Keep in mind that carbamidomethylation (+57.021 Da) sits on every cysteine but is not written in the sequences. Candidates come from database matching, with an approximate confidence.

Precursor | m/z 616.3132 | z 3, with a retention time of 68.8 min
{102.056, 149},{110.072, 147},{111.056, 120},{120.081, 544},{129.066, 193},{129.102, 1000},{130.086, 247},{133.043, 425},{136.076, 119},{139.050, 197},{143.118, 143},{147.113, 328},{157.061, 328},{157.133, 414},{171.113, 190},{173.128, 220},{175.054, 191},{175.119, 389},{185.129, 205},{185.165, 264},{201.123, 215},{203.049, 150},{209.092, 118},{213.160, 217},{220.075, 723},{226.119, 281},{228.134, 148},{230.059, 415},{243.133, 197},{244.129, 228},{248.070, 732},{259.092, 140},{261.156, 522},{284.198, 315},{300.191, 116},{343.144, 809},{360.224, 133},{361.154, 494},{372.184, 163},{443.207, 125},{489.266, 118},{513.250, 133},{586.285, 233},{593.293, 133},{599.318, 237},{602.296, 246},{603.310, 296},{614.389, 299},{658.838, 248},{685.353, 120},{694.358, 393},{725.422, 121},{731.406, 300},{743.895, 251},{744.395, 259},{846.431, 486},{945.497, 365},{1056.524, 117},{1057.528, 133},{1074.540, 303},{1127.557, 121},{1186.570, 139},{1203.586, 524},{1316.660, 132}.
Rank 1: CSIVAIEEVDKNEVNK - high, 99%
Modified residues: only the fixed ones
Formula: C77H131N21O29S
From protein: UTP--glucose-1-phosphate uridylyltransferase (galU, A0AAI8ML76)
Protein positions: 154-169
Assignments: immonium E = 102.056 | y1-H2O = 129.102 | y1-NH3 = 130.086 | a1 = 133.043 | internal VA-CO = 143.118 | y1 = 147.113 | internal AI-CO = 157.133 | internal VA = 171.113 | internal SI-CO = 173.128 | internal AI = 185.129 | internal IV-CO = 185.165 | internal SI = 201.123 | internal IV = 213.160 | a2 = 220.075 | b2-H2O = 230.059 | internal IE = 243.133 | y2-NH3 = 244.129 | b2 = 248.070 | internal EE = 259.092 | y2 = 261.156 | internal IVA = 284.198 | internal SIV = 300.191 | b3-H2O = 343.144 | y3 = 360.224 | b3 = 361.154 | y4 = 489.266 | b5-H2O = 513.250 | y5-NH3 = 586.285 | y10-H2O^2 = 593.293 | y10^2 = 602.296 | y5 = 603.310 | y11^2 = 658.838 | y12-H2O^2 = 685.353 | y12^2 = 694.358 | y6 = 731.406 | y13^2 = 743.895 | y13^2 13C = 744.395 | y7 = 846.431 | y8 = 945.497 | y9-H2O = 1056.524 | y9-H2O 13C = 1057.528 | y9 = 1074.540 | y10 = 1203.586 | y11 = 1316.660

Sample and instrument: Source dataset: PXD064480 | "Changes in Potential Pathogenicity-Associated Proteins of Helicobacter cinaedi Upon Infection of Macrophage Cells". Species: Helicobacter cinaedi CCUG 18818 = ATCC BAA-847. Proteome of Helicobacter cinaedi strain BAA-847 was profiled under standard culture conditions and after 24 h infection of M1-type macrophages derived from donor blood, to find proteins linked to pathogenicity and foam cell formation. Conditions of this sample: strain: ATCC BAA-847. Digestion protease: trypsin. MS/MS acquired on Q Exactive HF.